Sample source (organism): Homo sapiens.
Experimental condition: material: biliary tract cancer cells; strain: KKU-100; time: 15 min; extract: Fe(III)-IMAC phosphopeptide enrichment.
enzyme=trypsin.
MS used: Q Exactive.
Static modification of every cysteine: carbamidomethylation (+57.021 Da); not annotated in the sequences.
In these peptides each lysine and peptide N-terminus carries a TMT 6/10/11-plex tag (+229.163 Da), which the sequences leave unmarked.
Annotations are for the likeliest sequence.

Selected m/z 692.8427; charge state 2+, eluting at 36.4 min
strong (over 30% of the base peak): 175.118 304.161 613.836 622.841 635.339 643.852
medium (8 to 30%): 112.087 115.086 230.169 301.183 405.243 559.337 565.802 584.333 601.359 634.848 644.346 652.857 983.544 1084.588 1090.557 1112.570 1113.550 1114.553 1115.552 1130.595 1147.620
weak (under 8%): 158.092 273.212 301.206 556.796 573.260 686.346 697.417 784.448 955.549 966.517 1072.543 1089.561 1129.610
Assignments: 175.118: y1 | 304.161: y2 | 301.206: b1 | 601.359: b4 | 158.092: y1-17 | 573.260: y5-98 | 686.346: y6-98 | 584.333: b4-17 | 697.417: b5-17 | 983.544: b8-98 | 1112.570: b9-98 | 556.796: b9-98^2 | 273.212: a1 | 643.852: parent-98^2 | 112.087: R-17 immonium | 230.169: intact tag
Ranked matches: {"AGSRLS[Phospho]AEER": "99%"}
Modified residues: phosphorylation on S6
Elemental formula: C50[13C]4H95N17[15N]O22P
Calculated mass: 1383.6710 Da
Share of listed intensity explained: 44%
Cleavages seen: 4 of 9
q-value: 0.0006
Species: Homo sapiens